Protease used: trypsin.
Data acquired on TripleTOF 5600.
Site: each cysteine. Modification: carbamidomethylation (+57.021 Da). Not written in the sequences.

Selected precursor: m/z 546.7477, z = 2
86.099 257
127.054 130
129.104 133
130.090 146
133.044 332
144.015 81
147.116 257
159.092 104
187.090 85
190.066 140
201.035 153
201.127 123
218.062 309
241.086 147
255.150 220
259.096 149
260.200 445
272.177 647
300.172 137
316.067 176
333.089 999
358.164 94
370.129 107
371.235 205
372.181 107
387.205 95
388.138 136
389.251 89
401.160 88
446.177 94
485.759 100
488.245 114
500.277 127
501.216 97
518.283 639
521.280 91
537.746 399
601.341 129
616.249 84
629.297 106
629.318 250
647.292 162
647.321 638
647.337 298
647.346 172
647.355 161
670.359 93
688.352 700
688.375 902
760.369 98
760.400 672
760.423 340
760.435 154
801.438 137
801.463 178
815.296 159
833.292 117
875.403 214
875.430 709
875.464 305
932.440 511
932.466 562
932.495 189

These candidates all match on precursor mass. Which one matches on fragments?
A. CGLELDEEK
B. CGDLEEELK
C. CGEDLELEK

Selected: B, CGDLEEELK. Matches (b and y ions) = 3 for A, 10 for B and 4 for C.

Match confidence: 99%
Identified fragments: y2 +LK = 260.200; y4 +EE = 518.283; y5 +E = 647.321; y6 +L = 760.400; y7 +D = 875.430; y8 +G = 932.466; b2 +CG = 218.062; b3 +D = 333.089; b4 +L = 446.177; b7 +EEE = 833.292; y1-H2O = 129.104; y3-H2O = 371.235; y4-H2O = 500.277; y5-H2O = 629.318; b7-H2O = 815.296; a1 = 133.044; a2 = 190.066; parent-H2O++ = 537.746; internal EE = 259.096; internal DLE = 358.164; internal EEE-H2O = 370.129; internal LEE = 372.181; internal EEE = 388.138; imm L/I = 86.099